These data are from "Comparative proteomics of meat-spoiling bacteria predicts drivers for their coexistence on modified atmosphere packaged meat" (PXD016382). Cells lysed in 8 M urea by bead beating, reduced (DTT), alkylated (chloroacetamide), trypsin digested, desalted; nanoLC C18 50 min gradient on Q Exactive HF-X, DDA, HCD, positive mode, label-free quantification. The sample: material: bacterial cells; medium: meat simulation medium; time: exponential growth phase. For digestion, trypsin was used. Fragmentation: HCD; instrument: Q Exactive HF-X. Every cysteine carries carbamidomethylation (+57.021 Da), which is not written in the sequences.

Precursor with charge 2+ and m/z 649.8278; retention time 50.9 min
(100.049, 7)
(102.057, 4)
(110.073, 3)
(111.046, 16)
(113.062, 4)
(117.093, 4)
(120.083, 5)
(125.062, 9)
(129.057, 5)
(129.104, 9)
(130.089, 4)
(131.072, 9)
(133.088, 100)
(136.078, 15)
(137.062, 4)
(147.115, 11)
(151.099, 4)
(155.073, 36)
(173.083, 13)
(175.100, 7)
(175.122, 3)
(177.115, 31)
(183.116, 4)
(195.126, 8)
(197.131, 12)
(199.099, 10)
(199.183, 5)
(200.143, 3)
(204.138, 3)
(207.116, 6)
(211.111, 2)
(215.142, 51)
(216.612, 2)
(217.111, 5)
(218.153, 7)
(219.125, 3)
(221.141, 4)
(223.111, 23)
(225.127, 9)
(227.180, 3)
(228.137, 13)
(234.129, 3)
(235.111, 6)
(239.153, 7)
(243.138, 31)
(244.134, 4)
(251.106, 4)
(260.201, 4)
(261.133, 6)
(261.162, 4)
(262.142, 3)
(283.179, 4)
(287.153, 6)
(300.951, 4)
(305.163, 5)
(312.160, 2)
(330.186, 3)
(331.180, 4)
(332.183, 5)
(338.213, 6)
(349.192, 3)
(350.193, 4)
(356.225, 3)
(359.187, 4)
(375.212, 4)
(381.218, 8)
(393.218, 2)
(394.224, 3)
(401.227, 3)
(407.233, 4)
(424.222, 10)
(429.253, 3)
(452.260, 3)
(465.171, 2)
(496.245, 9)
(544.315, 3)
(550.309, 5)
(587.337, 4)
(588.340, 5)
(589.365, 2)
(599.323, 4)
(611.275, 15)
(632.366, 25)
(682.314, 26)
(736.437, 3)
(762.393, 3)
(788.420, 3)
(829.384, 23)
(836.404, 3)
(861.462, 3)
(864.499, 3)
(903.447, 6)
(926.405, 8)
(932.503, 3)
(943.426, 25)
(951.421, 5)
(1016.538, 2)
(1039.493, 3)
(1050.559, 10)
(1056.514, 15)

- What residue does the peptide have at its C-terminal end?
  Residue: lysine (K).

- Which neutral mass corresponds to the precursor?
  1297.641 Da, i.e. (m/z − 1.00728) × 2.

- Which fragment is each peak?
  215.142  a2
243.138  b2
682.314  y6
943.426  y8
829.384  y7
1056.514  y9
611.275  y5
136.078  immonium Y
147.115  y1
496.245  y4
225.127  b2-H2O
129.104  y1-H2O
381.218  y3
926.405  y8-NH3
218.153  y2
338.213  b3-H2O
120.083  immonium F
599.323  b5-H2O
102.057  a1
130.089  y1-NH3
1039.493  y9-NH3
356.225  b3
200.143  y2-H2O
452.260  b4-H2O
465.171  internal ADDY

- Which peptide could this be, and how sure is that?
  ELLNFADDYAK, probability 99%